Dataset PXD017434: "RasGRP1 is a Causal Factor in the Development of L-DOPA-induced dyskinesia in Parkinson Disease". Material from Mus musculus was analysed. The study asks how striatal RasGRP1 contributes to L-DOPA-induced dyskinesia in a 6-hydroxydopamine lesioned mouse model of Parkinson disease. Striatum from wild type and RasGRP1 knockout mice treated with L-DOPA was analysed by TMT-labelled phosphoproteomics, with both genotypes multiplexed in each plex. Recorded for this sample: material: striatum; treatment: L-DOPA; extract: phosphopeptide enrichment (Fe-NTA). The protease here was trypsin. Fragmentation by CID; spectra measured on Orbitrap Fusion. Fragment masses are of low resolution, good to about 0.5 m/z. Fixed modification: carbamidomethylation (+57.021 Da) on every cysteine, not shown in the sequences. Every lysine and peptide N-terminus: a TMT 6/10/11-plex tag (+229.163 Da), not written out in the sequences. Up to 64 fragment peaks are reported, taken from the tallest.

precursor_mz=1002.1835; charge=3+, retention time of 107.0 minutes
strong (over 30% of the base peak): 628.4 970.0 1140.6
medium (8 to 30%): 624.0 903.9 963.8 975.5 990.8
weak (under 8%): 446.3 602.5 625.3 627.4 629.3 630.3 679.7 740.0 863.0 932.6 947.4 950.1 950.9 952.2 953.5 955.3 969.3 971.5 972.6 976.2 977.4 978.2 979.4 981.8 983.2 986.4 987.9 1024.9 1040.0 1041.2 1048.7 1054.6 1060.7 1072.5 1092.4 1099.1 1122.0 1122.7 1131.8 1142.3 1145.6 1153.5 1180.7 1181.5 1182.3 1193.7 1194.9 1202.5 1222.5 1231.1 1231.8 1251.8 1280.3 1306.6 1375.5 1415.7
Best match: TDVT[Phospho]PSTTSPPSYDSVTKPEK (prob. 35%) / TDVTPSTTS[Phospho]PPSYDSVTKPEK (prob. 20%) / TDVTPS[Phospho]TTSPPSYDSVTKPEK (prob. 15%) / TDVTPSTT[Phospho]SPPSYDSVTKPEK (prob. 5%)
Observed mass: 3003.529 Da
Peak labels, taking the likeliest candidate: 602.5 -> y3; 1060.7 -> y5; 624.0 -> y7++; 903.9 -> y12++; 1140.6 -> y17++; 1280.3 -> y19++; 446.3 -> b2; 628.4 -> b4-H3PO4; 963.8 -> b16-H2O++; 970.0 -> prec-H3PO4+++; 629.3 -> b4-H3PO4 13C